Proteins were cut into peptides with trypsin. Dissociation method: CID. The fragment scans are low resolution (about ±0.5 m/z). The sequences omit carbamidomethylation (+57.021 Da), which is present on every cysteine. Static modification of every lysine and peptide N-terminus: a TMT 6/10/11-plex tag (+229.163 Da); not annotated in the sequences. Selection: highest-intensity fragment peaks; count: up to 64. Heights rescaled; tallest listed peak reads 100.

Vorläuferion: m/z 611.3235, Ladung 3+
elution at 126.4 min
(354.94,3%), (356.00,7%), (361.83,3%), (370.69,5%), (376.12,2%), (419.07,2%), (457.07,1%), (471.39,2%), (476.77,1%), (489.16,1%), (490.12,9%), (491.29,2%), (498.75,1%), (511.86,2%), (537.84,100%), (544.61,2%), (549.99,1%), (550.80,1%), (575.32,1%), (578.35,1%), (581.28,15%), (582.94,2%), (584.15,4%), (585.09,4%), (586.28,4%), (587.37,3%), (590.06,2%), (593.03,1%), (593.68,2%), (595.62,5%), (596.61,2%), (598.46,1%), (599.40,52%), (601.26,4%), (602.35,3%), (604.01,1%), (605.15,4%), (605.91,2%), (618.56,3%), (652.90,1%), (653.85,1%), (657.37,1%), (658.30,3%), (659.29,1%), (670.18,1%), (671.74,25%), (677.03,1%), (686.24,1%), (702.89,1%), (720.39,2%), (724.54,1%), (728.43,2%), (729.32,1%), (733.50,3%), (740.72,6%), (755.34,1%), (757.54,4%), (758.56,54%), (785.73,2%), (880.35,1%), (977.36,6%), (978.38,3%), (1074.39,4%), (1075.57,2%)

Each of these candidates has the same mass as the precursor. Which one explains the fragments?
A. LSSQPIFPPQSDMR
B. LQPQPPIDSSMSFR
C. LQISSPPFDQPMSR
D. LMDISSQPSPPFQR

Choice C, LQISSPPFDQPMSR. Number of matched b and y ions: 4 for A, 1 for B, 13 for C and 1 for D.

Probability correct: 99%
Peak annotations: y4 at 490.12; y6 at 733.50; y8 at 977.36; y9 at 1074.39; y9^2 at 537.84; y10^2 at 581.28; b2 at 471.39; b5 at 758.56; b10^2 at 671.74; y5-NH3 at 601.26; y4 13C at 491.29; y8 13C at 978.38; y9 13C at 1075.57